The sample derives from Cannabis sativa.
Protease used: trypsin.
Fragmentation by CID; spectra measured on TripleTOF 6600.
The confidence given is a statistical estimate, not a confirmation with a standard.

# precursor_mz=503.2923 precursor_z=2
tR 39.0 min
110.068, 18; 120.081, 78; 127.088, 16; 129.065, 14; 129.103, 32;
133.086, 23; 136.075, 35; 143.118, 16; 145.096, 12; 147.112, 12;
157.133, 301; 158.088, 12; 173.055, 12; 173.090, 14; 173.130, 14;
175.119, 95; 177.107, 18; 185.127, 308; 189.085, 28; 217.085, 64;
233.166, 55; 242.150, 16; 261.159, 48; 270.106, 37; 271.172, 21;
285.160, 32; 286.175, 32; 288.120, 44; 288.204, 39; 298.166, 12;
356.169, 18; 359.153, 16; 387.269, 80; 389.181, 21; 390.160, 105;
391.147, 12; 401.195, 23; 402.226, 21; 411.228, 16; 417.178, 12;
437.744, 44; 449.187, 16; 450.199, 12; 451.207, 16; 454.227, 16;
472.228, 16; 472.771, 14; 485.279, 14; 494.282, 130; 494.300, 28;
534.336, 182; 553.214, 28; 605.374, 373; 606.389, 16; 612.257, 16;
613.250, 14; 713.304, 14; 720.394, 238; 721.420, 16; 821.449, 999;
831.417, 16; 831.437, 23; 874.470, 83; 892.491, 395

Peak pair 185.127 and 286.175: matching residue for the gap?
A residue mass of 101.048, that of threonine (T), matches the observed gap of 101.048.

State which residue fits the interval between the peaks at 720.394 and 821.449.
The spacing comes out at 101.055. That corresponds to threonine (T), residue mass 101.048.

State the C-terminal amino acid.
That is arginine (R).

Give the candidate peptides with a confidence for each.
- LATDAFVLR: 99%

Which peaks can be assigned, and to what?
| m/z | ion |
|---|---|
| 175.119 | y1 |
| 288.204 | y2 |
| 387.269 | y3 |
| 534.336 | y4 |
| 605.374 | y5 |
| 720.394 | y6 |
| 821.449 | y7 |
| 411.228 | y7^2 |
| 892.491 | y8 |
| 185.127 | b2 |
| 286.175 | b3 |
| 271.172 | y2-NH3 |
| 402.226 | y7-H2O^2 |
| 874.470 | y8-H2O |
| 437.744 | y8-H2O^2 |
| 454.227 | b5-H2O |
| 157.133 | a2 |
| 494.282 | precursor-H2O^2 |
| 145.096 | internal-AT-CO |
| 173.090 | internal-AT |
| 270.106 | internal-ATD-H2O |
| 288.120 | internal-ATD |
| 359.153 | internal-ATDA |
| 120.081 | F immonium |

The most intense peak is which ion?
m/z 821.449 corresponds to y7, i.e. the last 7 residues (TDAFVLR), charge 1+.

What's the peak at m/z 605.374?
What appears at m/z 605.374 is y5, namely the last 5 residues (AFVLR), charge 1+.

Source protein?
Purple acid phosphatase (G4B88_025827, A0A7J6G5V2), residues 447 to 455 (not unique: other genes encoding it, 2).

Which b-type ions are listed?
b2 and b3.